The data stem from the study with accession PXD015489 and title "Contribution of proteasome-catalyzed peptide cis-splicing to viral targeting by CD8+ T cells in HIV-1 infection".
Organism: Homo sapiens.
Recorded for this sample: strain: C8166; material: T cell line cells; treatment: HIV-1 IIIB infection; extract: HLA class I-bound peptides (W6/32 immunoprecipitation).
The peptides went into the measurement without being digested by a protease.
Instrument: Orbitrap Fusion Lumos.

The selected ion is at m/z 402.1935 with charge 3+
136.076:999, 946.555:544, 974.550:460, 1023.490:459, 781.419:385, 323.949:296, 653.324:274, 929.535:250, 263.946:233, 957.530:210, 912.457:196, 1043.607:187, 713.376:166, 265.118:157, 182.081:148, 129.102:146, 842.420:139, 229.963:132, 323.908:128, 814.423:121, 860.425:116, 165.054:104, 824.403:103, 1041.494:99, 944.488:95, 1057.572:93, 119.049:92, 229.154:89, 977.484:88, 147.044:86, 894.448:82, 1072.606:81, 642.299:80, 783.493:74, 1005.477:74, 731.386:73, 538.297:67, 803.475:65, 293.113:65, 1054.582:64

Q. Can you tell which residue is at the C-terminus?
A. Y, tyrosine.

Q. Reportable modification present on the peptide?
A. No reportable modification.

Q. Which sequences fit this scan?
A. YEMKDRVTY
P(correct): 0.99

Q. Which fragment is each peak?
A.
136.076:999 Y immonium, 946.555:544 n/a, 974.550:460 n/a, 1023.490:459 b8, 781.419:385 y6, 323.949:296 n/a, 653.324:274 y5, 929.535:250 n/a, 263.946:233 n/a, 957.530:210 n/a, 912.457:196 y7, 1043.607:187 n/a, 713.376:166 n/a, 265.118:157 a2, 182.081:148 y1, 129.102:146 n/a, 842.420:139 n/a, 229.963:132 n/a, 323.908:128 n/a, 814.423:121 n/a, 860.425:116 n/a, 165.054:104 n/a, 824.403:103 n/a, 1041.494:99 y8, 944.488:95 n/a, 1057.572:93 n/a, 119.049:92 n/a, 229.154:89 n/a, 977.484:88 n/a, 147.044:86 n/a, 894.448:82 y7-H2O, 1072.606:81 n/a, 642.299:80 n/a, 783.493:74 n/a, 1005.477:74 b8-H2O, 731.386:73 n/a, 538.297:67 y4, 803.475:65 n/a, 293.113:65 b2, 1054.582:64 n/a